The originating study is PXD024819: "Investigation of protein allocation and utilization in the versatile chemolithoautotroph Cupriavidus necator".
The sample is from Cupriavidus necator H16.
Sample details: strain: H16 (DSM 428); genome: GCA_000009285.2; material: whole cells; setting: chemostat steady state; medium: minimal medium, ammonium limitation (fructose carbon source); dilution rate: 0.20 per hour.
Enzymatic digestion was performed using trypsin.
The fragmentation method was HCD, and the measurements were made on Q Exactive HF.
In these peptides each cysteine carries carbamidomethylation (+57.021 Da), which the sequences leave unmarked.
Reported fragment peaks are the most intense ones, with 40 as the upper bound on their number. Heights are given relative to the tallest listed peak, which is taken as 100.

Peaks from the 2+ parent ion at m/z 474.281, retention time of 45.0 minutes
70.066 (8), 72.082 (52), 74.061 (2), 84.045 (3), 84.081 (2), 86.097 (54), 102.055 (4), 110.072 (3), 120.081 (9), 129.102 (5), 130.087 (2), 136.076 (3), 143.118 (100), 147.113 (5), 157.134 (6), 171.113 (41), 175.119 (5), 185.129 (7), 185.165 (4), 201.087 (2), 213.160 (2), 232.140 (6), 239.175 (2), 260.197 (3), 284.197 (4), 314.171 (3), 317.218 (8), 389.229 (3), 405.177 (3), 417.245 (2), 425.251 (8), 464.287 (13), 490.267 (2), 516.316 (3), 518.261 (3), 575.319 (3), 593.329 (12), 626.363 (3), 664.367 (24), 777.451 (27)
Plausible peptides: {"AVLAEFGLK": "firm"}
PTMs: none
Elemental formula: C45H74N10O12
Theoretical neutral mass: 946.5488 Da
Intensity explained: 89%
Bond coverage: 7 of 8
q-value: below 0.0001
From protein: Glutamate--tRNA ligase (gltX, Q0K926)
Protein's organism: Cupriavidus necator
Observed mass: 946.547 Da
Residues whose order the peaks leave open: A1-V2
Assignments: {"y_1": 147.113, "y_2": 260.197, "y_3": 317.218, "y_4": 464.287, "y_5": 593.329, "y_6": 664.367, "y_7": 777.451, "y_7++": 389.229, "b_2": 171.113, "b_3": 284.197, "y_1-H2O": 129.102, "y_1-NH3": 130.087, "y_5-H2O": 575.319, "a_2": 143.118, "int LA-CO": 157.134, "int LA": 185.129, "int VL-CO": 185.165, "int AE": 201.087, "int VL": 213.160, "int LAE": 314.171, "int AEFG": 405.177, "immonium V": 72.082, "immonium E-H2O": 84.045, "immonium K-NH3": 84.081, "immonium L/I": 86.097, "immonium E": 102.055, "immonium F": 120.081}